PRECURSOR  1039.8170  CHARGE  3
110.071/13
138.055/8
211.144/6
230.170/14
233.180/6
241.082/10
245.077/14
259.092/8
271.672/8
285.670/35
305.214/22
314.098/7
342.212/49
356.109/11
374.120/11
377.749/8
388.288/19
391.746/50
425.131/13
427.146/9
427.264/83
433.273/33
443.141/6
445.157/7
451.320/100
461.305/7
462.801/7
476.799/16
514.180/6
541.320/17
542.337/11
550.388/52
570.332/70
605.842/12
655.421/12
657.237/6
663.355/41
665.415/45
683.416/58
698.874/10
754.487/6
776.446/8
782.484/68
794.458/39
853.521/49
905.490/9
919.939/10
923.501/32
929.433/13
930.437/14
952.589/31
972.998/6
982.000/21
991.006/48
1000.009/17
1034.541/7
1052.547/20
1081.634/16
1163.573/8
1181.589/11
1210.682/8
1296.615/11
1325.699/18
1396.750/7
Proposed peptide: [+304.2071]-QHLVAVEEDAES[+79.9663]EDEEEEDVK[+304.2071] 99%
Formula: C115[13C]14H204N27[15N]4O55P; Calculated monoisotopic mass: 3116.4208 Da; Bond coverage: 18 of 20; Protein match: Nucleophosmin (NPM1, P06748); Organism: Homo sapiens; Measured neutral mass: 3116.429 Da; Cleavage: one end was not made by the enzyme; Order not fixed by the main ion series: E11-E13
Explained peaks: 451.320 (y1), 427.264 (b5++), 570.332 (b2), 782.484 (b4), 683.416 (b3), 550.388 (y2), 391.746 (b4++), 853.521 (b5), 342.212 (b3++), 665.415 (y3), 663.355 (b9++), 794.458 (y4), 285.670 (b2++), 433.273 (b1), 923.501 (y5), 952.589 (b6), 305.214 (tag ion), 1052.547 (y6), 1325.699 (b9), 541.320 (b7++), 476.799 (b6++), 1081.634 (b7), 245.077 (ED internal), 110.071 (immonium H), 655.421 (a3), 605.842 (b8++), 1181.589 (y7), 1296.615 (y8), 542.337 (a2), 356.109 (EED-H2O internal), 374.120 (EED internal), 919.939 (b14-H3PO4++), 698.874 (b10++), 241.082 (EE-H2O internal), 905.490 (y5-H2O), 776.446 (y4-H2O), 1210.682 (b8), 259.092 (EE internal), 1163.573 (y7-H2O), 1396.750 (b10), 445.157 (EEDA internal), 1034.541 (y6-H2O), 754.487 (a4)

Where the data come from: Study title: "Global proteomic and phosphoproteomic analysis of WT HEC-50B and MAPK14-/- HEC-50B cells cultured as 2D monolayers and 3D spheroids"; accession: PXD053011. In terms of species, the sample is from Homo sapiens. Protease: trypsin. Note that the data were acquired on Orbitrap Exploris 480 with HCD fragmentation.